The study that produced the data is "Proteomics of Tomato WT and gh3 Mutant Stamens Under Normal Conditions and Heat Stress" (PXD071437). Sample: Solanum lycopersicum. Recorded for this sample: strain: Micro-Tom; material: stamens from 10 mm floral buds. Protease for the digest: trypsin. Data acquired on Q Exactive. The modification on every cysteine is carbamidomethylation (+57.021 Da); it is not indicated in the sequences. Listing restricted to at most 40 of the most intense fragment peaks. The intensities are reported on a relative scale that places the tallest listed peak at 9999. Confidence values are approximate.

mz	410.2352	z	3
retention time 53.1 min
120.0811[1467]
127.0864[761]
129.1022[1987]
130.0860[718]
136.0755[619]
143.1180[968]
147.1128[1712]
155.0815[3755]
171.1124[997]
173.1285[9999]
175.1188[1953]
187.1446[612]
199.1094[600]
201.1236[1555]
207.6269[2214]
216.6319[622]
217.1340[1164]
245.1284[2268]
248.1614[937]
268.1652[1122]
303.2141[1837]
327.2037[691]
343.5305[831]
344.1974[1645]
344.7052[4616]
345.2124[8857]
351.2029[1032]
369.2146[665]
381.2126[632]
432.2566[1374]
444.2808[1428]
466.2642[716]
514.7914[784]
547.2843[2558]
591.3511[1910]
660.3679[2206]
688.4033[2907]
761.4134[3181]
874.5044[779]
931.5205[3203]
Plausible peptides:
#1 SLPGLTIDEKR: 0.99
Mods: none
Theoretical neutral mass: 1227.6823 Da
Precursor error: +1.2 ppm
Explained intensity: 55%
Protein: Dihydrolipoyl dehydrogenase (LOC544237, Q8GT30)
Protein positions: 183-193
Peaks accounted for: 127.0864 = internal PG-CO; 143.1180 = internal GL-CO; 155.0815 = internal PG; 171.1124 = internal GL; 173.1285 = a2; 175.1188 = y1; 201.1236 = b2; 207.6269 = y3-H2O++; 216.6319 = y3++; 268.1652 = internal LPG; 303.2141 = y2; 343.5305 = y9+++; 369.2146 = internal PGLT; 381.2126 = y6++; 432.2566 = y3; 466.2642 = y8++; 514.7914 = y9++; 547.2843 = y4; 660.3679 = y5; 761.4134 = y6; 874.5044 = y7; 931.5205 = y8
Another precursor seems to contribute: MPFVPTK [z=2] - 147.1128 = y1; 248.1614 = y2; 345.2124 = y3; 444.2808 = y4; 591.3511 = y5; 688.4033 = y6